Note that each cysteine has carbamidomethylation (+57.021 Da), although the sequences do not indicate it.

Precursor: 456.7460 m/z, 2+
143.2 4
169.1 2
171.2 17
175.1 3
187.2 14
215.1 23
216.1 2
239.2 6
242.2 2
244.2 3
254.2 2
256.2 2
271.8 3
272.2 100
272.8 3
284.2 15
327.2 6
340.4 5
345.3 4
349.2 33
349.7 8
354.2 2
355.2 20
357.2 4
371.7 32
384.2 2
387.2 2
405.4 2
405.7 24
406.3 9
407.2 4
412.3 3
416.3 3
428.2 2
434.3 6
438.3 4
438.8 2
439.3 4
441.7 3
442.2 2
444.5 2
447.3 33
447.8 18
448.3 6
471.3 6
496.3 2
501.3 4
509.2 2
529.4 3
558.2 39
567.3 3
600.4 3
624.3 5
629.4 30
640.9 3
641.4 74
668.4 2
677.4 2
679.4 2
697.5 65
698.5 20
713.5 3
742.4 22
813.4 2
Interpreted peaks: 272.2: y2, 641.4: b7, 558.2: y5, 447.3: precursor-H2O++, 371.7: y7++, 629.4: y6, 742.4: y7, 355.2: b4, 171.2: b2, 284.2: b3, 327.2: a4, 624.3: b7-NH3, 501.3: y4, 143.2: a2, 412.3: b5, 175.1: y1
Hits: {"VALAGNDPR": 0.99}
Modifications: none
Elemental formula: C38H65N13O13
Monoisotopic mass: 911.4825 Da
Mass error: -5.5 ppm
Bonds covered: 6 of 8
Precursor neutral mass: 911.477 Da
Order not shown by the fragments: V1-A2, N6-D7

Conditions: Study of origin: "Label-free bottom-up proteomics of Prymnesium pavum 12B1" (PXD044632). Material from Prymnesium parvum was analysed. The sample: strain: 12B1; material: lyophilized cell pellet; extract: tryptic peptides (urea/SDS lysate). Proteolysis was carried out with trypsin. Spectra were recorded on Orbitrap Fusion using CID fragmentation. Expect fragment mass errors of up to 0.5 m/z.